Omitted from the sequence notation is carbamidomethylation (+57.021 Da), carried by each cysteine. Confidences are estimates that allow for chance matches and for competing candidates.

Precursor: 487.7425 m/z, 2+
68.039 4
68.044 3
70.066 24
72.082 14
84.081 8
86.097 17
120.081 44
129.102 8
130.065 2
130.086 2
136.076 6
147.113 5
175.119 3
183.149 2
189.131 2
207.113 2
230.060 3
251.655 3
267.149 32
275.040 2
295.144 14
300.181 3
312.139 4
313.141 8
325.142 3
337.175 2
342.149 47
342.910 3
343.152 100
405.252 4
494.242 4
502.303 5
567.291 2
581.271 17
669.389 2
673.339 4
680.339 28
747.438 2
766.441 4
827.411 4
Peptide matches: {"FFVSSTMR": 0.99}
Elemental formula: C44H67N11O12S
Theoretical neutral mass: 973.4691 Da
Precursor error: +1.3 ppm
Bond coverage: 5 of 7
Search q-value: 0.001
Measured neutral mass: 973.470 Da
Order not fixed by the main ion series: S5-M7
Fragment ions:
120.08	immonium F
267.15	a2
680.34	y6
581.27	y5
295.14	b2
72.08	immonium V
827.41	y7
494.24	y4
175.12	y1

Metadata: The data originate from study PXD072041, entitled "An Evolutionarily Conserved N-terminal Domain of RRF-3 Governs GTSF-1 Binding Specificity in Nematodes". Species in the dataset: Caenorhabditis briggsae and Pristionchus pacificus. Conditions of this sample: material: whole animals (gravid adults); genotype: wild type; treatment: IgG control (rabbit IgG); time: adult; extract: immunoprecipitation. Protease for the digest: trypsin. Run on Q Exactive Plus, fragmented with HCD.